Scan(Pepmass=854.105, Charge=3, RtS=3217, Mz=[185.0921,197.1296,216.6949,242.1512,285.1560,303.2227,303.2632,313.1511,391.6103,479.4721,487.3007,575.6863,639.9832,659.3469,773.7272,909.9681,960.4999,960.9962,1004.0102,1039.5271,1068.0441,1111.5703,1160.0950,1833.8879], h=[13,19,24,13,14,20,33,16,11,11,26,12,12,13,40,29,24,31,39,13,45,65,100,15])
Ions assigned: y3 487.3007, y5 659.3469, y15^2 909.9681, y16^2 960.4999, y17^2 1004.0102, y18^2 1039.5271, y19^2 1068.0441, y20^2 1111.5703, y21^2 1160.0950, y21^3 773.7272, b3 242.1512, internal-PS 185.0921, internal-VP 197.1296, internal-PSGA 313.1511, y16^2 iso1 960.9962
Interpretation: AAVPSGASTGIYEALELRDGDK(prop)QR (tentative)
Observed mass: 2559.293 Da

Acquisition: Species of origin: Homo sapiens. Sample details: run type: blank. Peptides were produced with trypsin as the protease. Instrument: Q Exactive HF; fragmentation: HCD.